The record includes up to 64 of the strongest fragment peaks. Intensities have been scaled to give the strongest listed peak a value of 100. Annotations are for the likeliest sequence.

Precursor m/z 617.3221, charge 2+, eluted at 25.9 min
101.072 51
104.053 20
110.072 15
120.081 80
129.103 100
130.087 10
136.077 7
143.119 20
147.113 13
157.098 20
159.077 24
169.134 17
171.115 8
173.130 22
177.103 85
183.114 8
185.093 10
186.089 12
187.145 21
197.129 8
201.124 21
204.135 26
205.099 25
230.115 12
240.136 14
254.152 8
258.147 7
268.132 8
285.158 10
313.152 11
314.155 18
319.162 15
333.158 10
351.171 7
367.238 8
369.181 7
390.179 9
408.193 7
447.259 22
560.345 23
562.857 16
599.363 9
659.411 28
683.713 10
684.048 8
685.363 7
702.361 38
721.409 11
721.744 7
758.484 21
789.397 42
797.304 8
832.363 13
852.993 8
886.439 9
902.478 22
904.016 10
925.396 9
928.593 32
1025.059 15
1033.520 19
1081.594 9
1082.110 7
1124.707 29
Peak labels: 101.072 immonium Q, 104.053 immonium M, 129.103 y1-H2O, 130.087 y1-NH3, 147.113 y1, 173.130 a2, 183.114 b2-H2O, 201.124 b2, 314.155 b3-H2O, 702.361 y6, 789.397 y7, 902.478 y8, 1033.520 y9
Top candidate: VTMLSPAQGW[+15.9949]K 60%; alternatively VTMLSP[+15.9949]AQGWK 10%
The peaks do not settle the modification site.
Neutral mass: 1232.630 Da

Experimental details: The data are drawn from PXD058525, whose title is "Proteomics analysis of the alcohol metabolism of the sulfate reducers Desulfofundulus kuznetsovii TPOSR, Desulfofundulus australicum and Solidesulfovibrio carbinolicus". Proteins were subjected to digestion with trypsin. The spectra come from Orbitrap Exploris 480, and fragmentation was by HCD.